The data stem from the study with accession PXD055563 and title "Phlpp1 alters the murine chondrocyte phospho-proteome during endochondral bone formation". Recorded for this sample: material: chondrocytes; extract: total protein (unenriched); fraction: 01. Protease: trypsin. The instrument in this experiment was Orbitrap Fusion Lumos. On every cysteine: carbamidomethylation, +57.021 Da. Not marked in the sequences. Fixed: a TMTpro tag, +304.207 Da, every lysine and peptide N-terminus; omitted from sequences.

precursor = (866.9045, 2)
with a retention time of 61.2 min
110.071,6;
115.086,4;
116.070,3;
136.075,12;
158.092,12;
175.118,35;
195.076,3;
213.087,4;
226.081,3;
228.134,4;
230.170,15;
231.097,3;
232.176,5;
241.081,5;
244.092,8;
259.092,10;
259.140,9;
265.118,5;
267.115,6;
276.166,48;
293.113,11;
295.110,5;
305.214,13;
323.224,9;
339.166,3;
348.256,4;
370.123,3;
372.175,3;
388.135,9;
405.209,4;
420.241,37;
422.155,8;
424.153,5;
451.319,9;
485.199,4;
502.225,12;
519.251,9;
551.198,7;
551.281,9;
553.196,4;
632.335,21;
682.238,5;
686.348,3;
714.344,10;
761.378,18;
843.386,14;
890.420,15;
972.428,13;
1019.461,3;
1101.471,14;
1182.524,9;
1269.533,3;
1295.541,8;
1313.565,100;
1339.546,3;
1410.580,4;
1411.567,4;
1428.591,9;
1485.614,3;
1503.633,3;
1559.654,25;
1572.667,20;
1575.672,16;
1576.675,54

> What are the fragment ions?
136.075 imm Y; 158.092 y1-NH3; 175.118 y1; 213.087 internal ET-H2O; 226.081 internal NE-H2O; 228.134 internal IN; 231.097 internal ET; 241.081 internal EE-H2O; 244.092 internal NE; 259.092 internal EE; 259.140 y2-NH3; 265.118 internal YE-CO; 267.115 internal MY-CO; 276.166 y2; 293.113 internal YE; 295.110 internal MY; 305.214 cleaved tag; 370.123 internal EEE-H2O; 372.175 internal EEI; 388.135 internal EEE; 405.209 y3; 420.241 b1; 422.155 internal YEE; 424.153 internal MYE; 502.225 y4-NH3; 519.251 y4; 551.198 internal YEEE; 551.281 b2; 553.196 internal MYEE; 632.335 y5; 686.348 a3; 714.344 b3; 761.378 y6; 843.386 b4; 890.420 y7; 972.428 b5; 1019.461 y8; 1101.471 b6; 1182.524 y9; 1313.565 y10

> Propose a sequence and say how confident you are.
N[Deamidated]MYEEEINETR
P(correct): 0.99